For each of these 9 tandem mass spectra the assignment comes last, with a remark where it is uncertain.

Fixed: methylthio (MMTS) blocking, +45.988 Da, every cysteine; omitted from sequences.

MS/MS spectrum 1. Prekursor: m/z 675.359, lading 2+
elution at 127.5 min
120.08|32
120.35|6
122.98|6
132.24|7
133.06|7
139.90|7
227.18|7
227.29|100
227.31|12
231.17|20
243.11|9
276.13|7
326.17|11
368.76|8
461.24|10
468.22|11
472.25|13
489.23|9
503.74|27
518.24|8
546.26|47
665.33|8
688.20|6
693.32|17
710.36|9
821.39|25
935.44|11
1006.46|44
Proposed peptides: unassigned

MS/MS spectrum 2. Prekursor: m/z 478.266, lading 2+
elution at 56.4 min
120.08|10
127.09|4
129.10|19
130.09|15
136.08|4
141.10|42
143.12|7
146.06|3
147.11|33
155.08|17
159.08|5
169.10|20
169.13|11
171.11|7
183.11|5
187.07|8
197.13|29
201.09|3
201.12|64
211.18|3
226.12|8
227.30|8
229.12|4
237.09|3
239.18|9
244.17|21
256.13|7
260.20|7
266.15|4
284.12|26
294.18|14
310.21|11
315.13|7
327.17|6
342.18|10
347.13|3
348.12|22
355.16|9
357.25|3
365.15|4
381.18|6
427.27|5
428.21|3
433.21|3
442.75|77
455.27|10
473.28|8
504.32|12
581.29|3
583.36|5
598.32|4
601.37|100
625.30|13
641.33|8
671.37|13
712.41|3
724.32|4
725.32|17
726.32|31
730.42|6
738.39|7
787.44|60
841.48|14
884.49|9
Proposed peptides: no peptide assigned

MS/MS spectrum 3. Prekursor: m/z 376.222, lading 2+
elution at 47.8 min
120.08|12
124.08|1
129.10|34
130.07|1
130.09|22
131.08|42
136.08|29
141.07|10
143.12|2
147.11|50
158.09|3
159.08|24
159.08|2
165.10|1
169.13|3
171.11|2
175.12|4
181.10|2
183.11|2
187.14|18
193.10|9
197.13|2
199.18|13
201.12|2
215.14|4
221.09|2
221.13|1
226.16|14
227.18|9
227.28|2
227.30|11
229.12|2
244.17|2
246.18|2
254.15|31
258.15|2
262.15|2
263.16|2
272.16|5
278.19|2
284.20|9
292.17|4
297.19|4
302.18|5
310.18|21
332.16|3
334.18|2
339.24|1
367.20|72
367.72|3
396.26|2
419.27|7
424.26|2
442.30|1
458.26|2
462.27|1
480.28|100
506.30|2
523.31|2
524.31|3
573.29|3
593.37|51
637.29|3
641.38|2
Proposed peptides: {"GTILGYK": 0.85}
Modified residues: none
Share of listed intensity explained: 84%
Cleavages seen: 5 of 6
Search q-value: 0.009
Ion assignments:
y1-H2O 129.10
y1-NH3 130.09
a2 131.08
imm. Y 136.08
b2-H2O 141.07
int. LG-CO 143.12
y1 147.11
b2 159.08
int. LG 171.11
int. TI-CO 187.14
int. GY-CO 193.10
int. TI-H2O 197.13
int. IL-CO 199.18
int. TI 215.14
int. GY 221.09
int. IL 227.18
a3 244.17
b3-H2O 254.15
b3 272.16
int. ILG 284.20
y2-H2O 292.17
y5^2 297.19
y2 310.18
int. LGY 334.18
y3 367.20
b5-H2O 424.26
y4-H2O 462.27
y4 480.28
y5 593.37

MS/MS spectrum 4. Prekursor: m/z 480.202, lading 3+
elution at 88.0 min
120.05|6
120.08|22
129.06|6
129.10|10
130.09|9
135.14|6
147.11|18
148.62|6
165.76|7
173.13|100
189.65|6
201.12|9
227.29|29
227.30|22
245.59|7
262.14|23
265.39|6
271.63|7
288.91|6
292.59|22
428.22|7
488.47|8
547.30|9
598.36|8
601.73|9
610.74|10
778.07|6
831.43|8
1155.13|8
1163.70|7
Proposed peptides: no reliable match

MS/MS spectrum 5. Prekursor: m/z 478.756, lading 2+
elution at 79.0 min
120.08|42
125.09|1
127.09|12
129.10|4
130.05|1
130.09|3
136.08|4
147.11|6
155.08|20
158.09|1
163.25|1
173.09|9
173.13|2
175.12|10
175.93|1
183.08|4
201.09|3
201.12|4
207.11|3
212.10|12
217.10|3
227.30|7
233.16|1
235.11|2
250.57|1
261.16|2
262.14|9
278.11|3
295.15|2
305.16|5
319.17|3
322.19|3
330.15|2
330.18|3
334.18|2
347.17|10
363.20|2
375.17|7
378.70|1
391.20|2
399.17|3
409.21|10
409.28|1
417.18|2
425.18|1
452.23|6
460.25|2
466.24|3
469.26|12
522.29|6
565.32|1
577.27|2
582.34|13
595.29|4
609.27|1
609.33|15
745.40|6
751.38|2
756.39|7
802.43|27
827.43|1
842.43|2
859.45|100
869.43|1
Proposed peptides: not identified

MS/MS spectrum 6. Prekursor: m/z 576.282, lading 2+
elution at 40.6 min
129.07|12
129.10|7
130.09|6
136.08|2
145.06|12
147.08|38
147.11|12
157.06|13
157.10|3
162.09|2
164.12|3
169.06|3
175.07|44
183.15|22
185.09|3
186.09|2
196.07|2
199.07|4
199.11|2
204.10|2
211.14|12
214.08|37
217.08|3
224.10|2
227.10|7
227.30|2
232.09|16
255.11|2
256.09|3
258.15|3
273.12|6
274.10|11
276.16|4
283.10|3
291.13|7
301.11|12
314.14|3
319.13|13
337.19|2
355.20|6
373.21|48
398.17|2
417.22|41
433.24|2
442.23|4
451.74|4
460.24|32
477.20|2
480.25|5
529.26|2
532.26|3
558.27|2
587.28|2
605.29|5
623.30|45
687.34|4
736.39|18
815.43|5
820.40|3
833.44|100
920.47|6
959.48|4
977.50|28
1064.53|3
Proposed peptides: unidentified

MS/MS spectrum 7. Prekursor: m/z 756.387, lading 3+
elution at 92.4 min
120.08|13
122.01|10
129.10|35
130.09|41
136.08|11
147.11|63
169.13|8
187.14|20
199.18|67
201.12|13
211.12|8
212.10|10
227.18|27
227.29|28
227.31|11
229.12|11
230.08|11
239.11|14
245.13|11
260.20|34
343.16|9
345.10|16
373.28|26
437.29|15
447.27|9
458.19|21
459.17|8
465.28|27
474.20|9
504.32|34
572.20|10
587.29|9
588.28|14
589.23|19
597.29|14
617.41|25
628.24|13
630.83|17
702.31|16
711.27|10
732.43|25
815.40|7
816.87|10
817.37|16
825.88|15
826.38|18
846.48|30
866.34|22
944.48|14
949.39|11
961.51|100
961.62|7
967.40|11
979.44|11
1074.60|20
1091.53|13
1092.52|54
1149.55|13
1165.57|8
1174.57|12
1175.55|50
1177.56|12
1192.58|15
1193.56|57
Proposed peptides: no reliable match

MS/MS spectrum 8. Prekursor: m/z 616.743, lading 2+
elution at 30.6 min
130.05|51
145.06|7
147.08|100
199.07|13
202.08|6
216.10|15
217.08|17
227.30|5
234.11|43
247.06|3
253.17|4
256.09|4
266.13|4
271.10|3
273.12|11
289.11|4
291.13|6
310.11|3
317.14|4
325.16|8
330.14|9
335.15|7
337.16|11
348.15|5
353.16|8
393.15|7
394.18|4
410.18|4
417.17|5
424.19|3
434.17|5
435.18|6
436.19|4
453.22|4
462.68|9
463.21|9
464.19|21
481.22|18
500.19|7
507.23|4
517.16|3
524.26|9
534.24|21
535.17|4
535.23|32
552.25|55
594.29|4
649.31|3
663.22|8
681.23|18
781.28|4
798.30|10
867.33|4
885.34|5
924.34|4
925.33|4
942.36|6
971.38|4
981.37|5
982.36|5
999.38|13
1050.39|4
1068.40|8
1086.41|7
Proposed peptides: unknown

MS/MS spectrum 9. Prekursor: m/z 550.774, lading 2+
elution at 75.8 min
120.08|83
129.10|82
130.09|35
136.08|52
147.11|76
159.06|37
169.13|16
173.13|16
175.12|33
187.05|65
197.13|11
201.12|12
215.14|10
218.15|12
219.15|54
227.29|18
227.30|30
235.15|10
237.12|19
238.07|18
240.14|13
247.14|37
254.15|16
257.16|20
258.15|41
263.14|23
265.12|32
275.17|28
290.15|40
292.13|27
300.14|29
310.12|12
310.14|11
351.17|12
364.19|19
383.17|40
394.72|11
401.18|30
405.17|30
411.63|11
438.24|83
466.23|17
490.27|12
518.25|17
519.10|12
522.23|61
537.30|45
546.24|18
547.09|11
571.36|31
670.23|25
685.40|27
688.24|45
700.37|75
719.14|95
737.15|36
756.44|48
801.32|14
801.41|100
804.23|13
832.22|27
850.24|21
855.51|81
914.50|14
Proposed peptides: no confident match

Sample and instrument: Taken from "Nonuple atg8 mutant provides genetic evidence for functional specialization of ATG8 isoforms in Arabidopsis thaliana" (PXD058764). In terms of species, the sample is from Arabidopsis thaliana. Experimental condition: strain: Col-0; material: seedlings, 7-day-old; extract: streptavidin pull-down of biotinylated proteins, on-bead trypsin digest. For digestion, trypsin was used. For these measurements the instrument was Orbitrap Exploris 480 and fragmentation was done by HCD.